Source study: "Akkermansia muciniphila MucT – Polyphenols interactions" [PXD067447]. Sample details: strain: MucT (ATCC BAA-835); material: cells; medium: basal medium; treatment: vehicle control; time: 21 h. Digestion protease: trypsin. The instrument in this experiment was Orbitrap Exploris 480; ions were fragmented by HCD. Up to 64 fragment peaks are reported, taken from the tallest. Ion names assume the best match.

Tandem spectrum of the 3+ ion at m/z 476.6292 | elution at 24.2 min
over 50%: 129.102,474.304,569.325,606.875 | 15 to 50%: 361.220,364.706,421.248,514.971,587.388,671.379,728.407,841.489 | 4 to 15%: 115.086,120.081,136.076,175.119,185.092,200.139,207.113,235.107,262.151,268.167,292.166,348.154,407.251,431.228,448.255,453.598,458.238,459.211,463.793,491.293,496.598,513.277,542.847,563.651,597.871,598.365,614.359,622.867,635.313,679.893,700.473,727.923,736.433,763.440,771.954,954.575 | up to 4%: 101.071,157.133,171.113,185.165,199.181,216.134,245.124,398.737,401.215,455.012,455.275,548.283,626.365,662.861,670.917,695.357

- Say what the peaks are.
  101.071,imm(Q)
175.119,y1
216.134,b2
245.124,y2-NH3
262.151,y2
361.220,y3
364.706,b6 2+
421.248,b7 2+
474.304,y4
513.277,internal QRLD
542.847,y9 2+
587.388,y5
597.871,y10-H2O 2+
598.365,y10-NH3 2+
606.875,y10 2+
670.917,y11 2+
700.473,y6
728.407,b6
841.489,b7
954.575,b8

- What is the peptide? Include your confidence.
  SKQRLDILLVSR, 99%

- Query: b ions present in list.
  b2, b6, b7 and b8.

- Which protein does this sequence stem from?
  Hemolysin A (Amuc_1825, B2UN32), residues 2 to 13.

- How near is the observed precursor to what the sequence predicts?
  Since the calculated m/z is 476.6279, the error works out to +2.6 ppm.